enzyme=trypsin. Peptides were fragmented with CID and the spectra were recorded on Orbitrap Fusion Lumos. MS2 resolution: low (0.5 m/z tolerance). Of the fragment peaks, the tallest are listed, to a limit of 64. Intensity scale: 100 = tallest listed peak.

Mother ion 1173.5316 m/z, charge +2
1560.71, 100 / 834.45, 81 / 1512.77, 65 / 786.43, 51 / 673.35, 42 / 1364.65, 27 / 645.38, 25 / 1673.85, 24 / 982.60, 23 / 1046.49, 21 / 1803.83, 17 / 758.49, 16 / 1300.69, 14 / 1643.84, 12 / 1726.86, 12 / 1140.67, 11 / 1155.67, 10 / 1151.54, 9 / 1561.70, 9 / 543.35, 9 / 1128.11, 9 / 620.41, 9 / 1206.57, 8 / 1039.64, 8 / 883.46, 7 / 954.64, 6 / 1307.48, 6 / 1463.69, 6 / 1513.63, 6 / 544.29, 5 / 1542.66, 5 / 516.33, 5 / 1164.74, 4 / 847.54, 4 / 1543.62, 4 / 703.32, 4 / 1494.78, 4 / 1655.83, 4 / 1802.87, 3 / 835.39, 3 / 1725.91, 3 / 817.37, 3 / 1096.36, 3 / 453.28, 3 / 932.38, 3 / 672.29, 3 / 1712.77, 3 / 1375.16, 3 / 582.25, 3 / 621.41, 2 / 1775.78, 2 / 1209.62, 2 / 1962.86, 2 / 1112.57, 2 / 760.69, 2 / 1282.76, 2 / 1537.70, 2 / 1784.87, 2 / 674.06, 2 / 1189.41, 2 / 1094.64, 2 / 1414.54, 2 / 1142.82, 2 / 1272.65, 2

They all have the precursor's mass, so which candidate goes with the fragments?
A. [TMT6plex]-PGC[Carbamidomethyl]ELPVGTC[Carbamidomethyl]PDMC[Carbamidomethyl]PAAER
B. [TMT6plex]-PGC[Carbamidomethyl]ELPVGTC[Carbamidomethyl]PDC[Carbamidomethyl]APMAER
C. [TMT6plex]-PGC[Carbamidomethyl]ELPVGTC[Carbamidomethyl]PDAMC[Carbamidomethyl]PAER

It is A, [TMT6plex]-PGC[Carbamidomethyl]ELPVGTC[Carbamidomethyl]PDMC[Carbamidomethyl]PAAER. b and y ions matched in the spectrum: 23 for A, 20 for B and 19 for C.

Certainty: confident
Annotation: 543.35 = y(5) | 703.32 = y(6) | 834.45 = y(7) | 1046.49 = y(9) | 1206.57 = y(10) | 1307.48 = y(11) | 1364.65 = y(12) | 1463.69 = y(13) | 1560.71 = y(14) | 1673.85 = y(15) | 1802.87 = y(16) | 1962.86 = y(17) | 673.35 = b(4) | 786.43 = b(5) | 883.46 = b(6) | 982.60 = b(7) | 1039.64 = b(8) | 1140.67 = b(9) | 1300.69 = b(10) | 1512.77 = b(12) | 1643.84 = b(13) | 1803.83 = b(14) | 817.37 = y(7)-NH3 | 932.38 = y(8)-NH3 | 1542.66 = y(14)-H2O | 1655.83 = y(15)-H2O | 1784.87 = y(16)-H2O | 1282.76 = b(10)-H2O | 1494.78 = b(12)-H2O | 516.33 = a(3) | 645.38 = a(4) | 758.49 = a(5) | 954.64 = a(7) | 1112.57 = a(9) | 1272.65 = a(10) | 1775.78 = a(14) | 1164.74 = precursor-H2O++ | 835.39 = y(7) isotope | 1513.63 = b(12) isotope | 1561.70 = y(14) isotope